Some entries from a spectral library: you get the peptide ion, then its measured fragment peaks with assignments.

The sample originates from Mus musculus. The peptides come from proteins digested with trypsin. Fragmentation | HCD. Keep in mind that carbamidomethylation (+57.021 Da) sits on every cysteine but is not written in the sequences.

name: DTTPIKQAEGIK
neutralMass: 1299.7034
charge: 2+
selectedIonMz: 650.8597
mz_array: [101.071, 110.072, 120.081, 127.087, 129.102, 130.086, 135.122, 136.076, 143.118, 144.065, 147.113, 155.082, 171.077, 171.113, 175.119, 177.102, 183.149, 189.087, 199.071, 209.103, 211.144, 217.082, 251.151, 254.113, 258.145, 260.197, 272.124, 282.109, 300.119, 305.565, 317.219, 339.239, 371.156, 372.166, 387.229, 443.769, 445.278, 446.261, 492.298, 517.298, 520.808, 533.816, 542.822, 562.329, 593.346, 627.346, 628.331, 628.849, 641.856, 642.352, 645.357, 667.378, 724.402, 773.452, 837.484, 880.378, 886.538, 913.466, 945.494, 983.588, 1041.524, 1073.546, 1084.644, 1172.619]
intensity_array: [18, 13, 17, 6, 81, 36, 8, 6, 5, 7, 53, 6, 13, 6, 12, 15, 35, 18, 34, 16, 17, 23, 5, 15, 9, 5, 11, 9, 46, 17, 23, 11, 6, 8, 7, 7, 9, 7, 100, 11, 7, 14, 23, 5, 7, 13, 8, 5, 9, 12, 20, 10, 9, 41, 19, 9, 12, 8, 6, 74, 7, 8, 7, 6]
ann: ["immonium Q", null, null, null, "y1-H2O", "y1-NH3", null, null, "internal GI-CO", null, "y1", null, null, "internal GI", null, null, "internal PI-CO", "a2", "b2-H2O", null, "internal PI", "b2", null, null, null, "y2", null, null, "b3-H2O", null, "y3", "internal PIK", null, null, "y7++", "y8++", null, "y4", "y9++", "y5", null, "y10-H2O++", "y10++", null, "y11++", "y6-H2O", "y6-NH3", null, "parent-H2O++", "parent-NH3++", "y6", "internal PIKQAE", null, "y7", null, null, "y8", null, null, "y9", "b10", null, "y10", null]
Chance of being right: 0.99

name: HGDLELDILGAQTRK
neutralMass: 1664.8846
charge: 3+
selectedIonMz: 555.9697
mz_array: [101.071, 102.055, 104.053, 110.072, 120.081, 129.102, 135.122, 136.076, 169.097, 175.119, 186.124, 195.088, 197.129, 199.180, 201.123, 202.082, 213.135, 213.491, 214.119, 215.139, 229.118, 235.119, 243.134, 253.093, 261.661, 267.134, 272.172, 288.203, 302.183, 305.566, 310.115, 330.693, 385.256, 387.235, 404.261, 423.199, 484.324, 522.315, 532.283, 532.322, 552.241, 597.408, 603.357, 643.352, 645.367, 660.379, 665.325, 689.252, 698.455, 735.426, 762.340, 773.462, 780.352, 802.339, 812.497, 865.450, 869.520, 870.426, 886.547, 893.437, 897.437, 931.383, 998.564, 1045.422]
intensity_array: [6, 12, 4, 36, 9, 9, 6, 9, 5, 15, 24, 7, 5, 7, 9, 5, 6, 4, 6, 46, 14, 6, 30, 7, 11, 8, 18, 6, 5, 6, 7, 13, 13, 19, 7, 9, 16, 48, 19, 10, 35, 15, 13, 7, 7, 100, 14, 14, 8, 8, 6, 37, 89, 7, 5, 7, 44, 8, 5, 33, 11, 6, 13, 6]
ann: ["immonium Q", "immonium E", null, "immonium H", null, "y1-H2O", null, null, null, null, null, "b2", null, null, "internal DL-CO", null, null, null, null, null, "internal DL", null, null, null, null, null, null, null, "y5++", null, "b3", "y6++", null, "y7++", "y3", "b4", null, null, null, "y4", "b5", null, "y5", "y6-NH3", null, "y6", "b6", null, null, null, "b7-H2O", "y7", "b7", null, null, null, "y8-NH3", null, "y8", "b8", null, null, null, null]
Chance of being right: 0.99

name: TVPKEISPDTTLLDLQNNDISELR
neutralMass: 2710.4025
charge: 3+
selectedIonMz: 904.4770
mz_array: [129.103, 173.129, 175.119, 201.123, 226.155, 229.118, 288.203, 296.124, 305.557, 305.579, 314.135, 342.202, 355.198, 357.159, 417.246, 425.719, 467.237, 468.281, 470.243, 476.243, 485.247, 504.278, 532.785, 535.767, 537.303, 541.790, 555.315, 567.297, 576.301, 617.363, 632.843, 635.322, 655.846, 668.398, 712.385, 732.390, 755.430, 756.376, 767.394, 846.431, 868.441, 887.444, 933.464, 943.448, 951.481, 960.475, 967.514, 969.489, 1064.563, 1070.521, 1071.508, 1082.573, 1088.533, 1126.602, 1127.607, 1151.597, 1169.600, 1195.664, 1201.618, 1299.620, 1310.681, 1316.646, 1412.703, 1429.731]
intensity_array: [10, 100, 32, 59, 17, 10, 38, 7, 8, 10, 6, 8, 10, 17, 13, 7, 15, 19, 10, 22, 10, 59, 10, 7, 8, 10, 43, 15, 26, 32, 10, 21, 32, 11, 6, 15, 11, 8, 9, 27, 12, 10, 10, 9, 19, 74, 7, 19, 8, 10, 31, 16, 49, 6, 10, 13, 14, 6, 26, 14, 11, 43, 10, 20]
ann: [null, "a2", "y1", "b2", "internal PK", "internal LD", "y2", "internal PDT-H2O", null, null, "internal PDT", "internal LLD", "internal PKE", null, "y3", null, null, "internal PKEI", null, null, null, "y4", null, "y9-H2O++", "b5-H2O", null, "b5", null, "b11-H2O++", "y5", "b12-H2O++", null, null, "b6", null, "y6", "b7", null, null, "y7", null, null, null, "y8-NH3", null, "y8", "b9", null, null, "y9-H2O", "y9-NH3", null, "y9", null, null, "b11-H2O", "b11", null, "y10", "y11-NH3", null, "y11", "y12-NH3", "y12"]
Chance of being right: 0.99

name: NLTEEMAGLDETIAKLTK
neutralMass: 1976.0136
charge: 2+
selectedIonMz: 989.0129
mz_array: [101.071, 102.055, 110.072, 115.087, 120.081, 129.102, 135.122, 136.076, 147.113, 155.081, 157.133, 159.076, 159.092, 167.082, 169.133, 173.128, 175.119, 183.113, 183.149, 185.092, 185.128, 200.139, 201.123, 213.087, 215.139, 217.082, 226.118, 228.134, 229.118, 231.097, 242.150, 243.134, 248.160, 258.145, 263.139, 279.133, 283.142, 303.145, 305.564, 311.171, 326.170, 327.167, 329.182, 360.140, 361.199, 361.244, 440.214, 489.338, 560.376, 587.264, 620.404, 675.335, 752.439, 762.421, 788.419, 875.438, 903.550, 1018.570, 1031.507, 1143.642, 1188.686, 1215.626, 1259.725, 1390.764]
intensity_array: [24, 15, 38, 33, 100, 48, 29, 49, 20, 14, 21, 14, 27, 14, 14, 20, 30, 17, 22, 20, 9, 71, 19, 15, 21, 21, 47, 74, 19, 20, 17, 23, 14, 13, 12, 29, 15, 14, 41, 30, 20, 15, 22, 21, 11, 15, 14, 19, 17, 28, 28, 15, 15, 13, 15, 15, 14, 13, 23, 14, 51, 20, 26, 23]
ann: [null, "immonium E", null, null, null, "y1-H2O", null, null, "y1", null, null, null, null, null, null, null, null, null, null, null, null, "a2", null, null, null, null, null, "b2", null, null, "internal AGL", null, "y2", null, null, null, null, null, null, "b3-H2O", null, null, "b3", "internal TEE", null, "y3", "b4-H2O", "y4", "y5", "b5", null, null, null, null, null, null, "y8", "y9", null, null, "y11", null, "y12", "y13"]
Chance of being right: 0.99

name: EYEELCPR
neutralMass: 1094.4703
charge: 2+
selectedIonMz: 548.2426
mz_array: [102.055, 110.072, 115.087, 120.081, 129.102, 133.043, 135.122, 136.076, 143.081, 143.118, 147.112, 153.066, 153.133, 157.134, 171.076, 175.119, 177.102, 185.128, 186.123, 202.086, 205.097, 220.096, 241.081, 242.113, 247.107, 250.185, 255.145, 256.165, 259.092, 265.118, 272.171, 275.102, 293.113, 305.562, 307.207, 354.166, 357.141, 369.199, 376.150, 378.244, 404.145, 415.175, 432.202, 445.737, 470.718, 471.221, 479.725, 485.236, 533.188, 534.334, 545.286, 556.271, 649.360, 656.317, 674.329, 720.396, 767.349, 777.418, 785.359, 803.371, 839.395, 890.466, 910.434, 958.439]
intensity_array: [33, 8, 6, 30, 12, 10, 8, 37, 23, 7, 4, 2, 4, 16, 32, 20, 46, 9, 2, 7, 5, 4, 18, 10, 76, 9, 15, 2, 24, 62, 59, 25, 7, 10, 14, 2, 11, 2, 4, 14, 15, 7, 55, 100, 2, 5, 3, 4, 5, 20, 58, 2, 16, 7, 53, 18, 7, 40, 14, 56, 4, 23, 5, 5]
ann: ["a1", null, null, null, null, "immonium C(cam)", null, "immonium Y", null, null, null, null, null, null, null, "y1", null, null, null, null, null, null, "internal EE-H2O", null, null, null, "y2-NH3", null, "internal EE", "a2", "y2", "b2-H2O", "b2", null, null, null, null, null, null, null, "b3-H2O", "y3-NH3", "y3", null, null, null, null, null, "b4-H2O", null, "y4", null, null, "y5-H2O", "y5", null, null, null, "y6-H2O", "y6", null, null, null, null]
Chance of being right: 0.99

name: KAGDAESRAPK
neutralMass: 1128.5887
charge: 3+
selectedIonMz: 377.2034
mz_array: [102.055, 110.072, 129.066, 129.102, 130.086, 147.113, 155.118, 161.002, 169.950, 173.092, 187.960, 189.956, 202.978, 204.974, 206.970, 220.946, 222.985, 236.977, 244.093, 244.165, 256.940, 278.960, 279.671, 280.886, 280.913, 280.949, 283.942, 296.944, 296.981, 298.843, 298.936, 298.961, 299.936, 299.960, 302.947, 305.556, 305.579, 314.954, 315.130, 315.203, 316.854, 316.943, 317.971, 355.163, 358.901, 371.528, 372.187, 379.712, 399.690, 408.204, 429.725, 435.209, 437.225, 443.724, 465.736, 501.254, 540.324, 541.306, 558.336, 687.305, 687.378, 758.340, 758.417, 873.435]
intensity_array: [26, 15, 16, 93, 7, 15, 25, 22, 15, 7, 20, 19, 34, 76, 17, 8, 13, 25, 43, 27, 12, 29, 40, 28, 20, 69, 14, 20, 8, 21, 7, 21, 11, 80, 7, 19, 26, 24, 8, 8, 20, 100, 20, 7, 8, 31, 10, 33, 24, 14, 15, 22, 26, 22, 51, 81, 7, 10, 60, 21, 35, 15, 27, 8]
ann: ["immonium E", null, null, "y1-H2O", "y1-NH3", "y1", null, null, null, null, null, null, null, null, null, null, null, null, "internal AGD", "y2", null, null, "y5++", null, null, null, null, null, null, null, null, null, null, null, null, null, null, null, "internal AGDA", "y3", null, null, null, "b4-NH3", null, "parent-NH3+++", "b4", "y7++", "b8-NH3++", "b8++", null, "b9-NH3++", "y8++", "b9++", "y9++", "y10++", "y5-H2O", "y5-NH3", "y5", null, "y6", null, "y7", "y8"]
Chance of being right: 0.99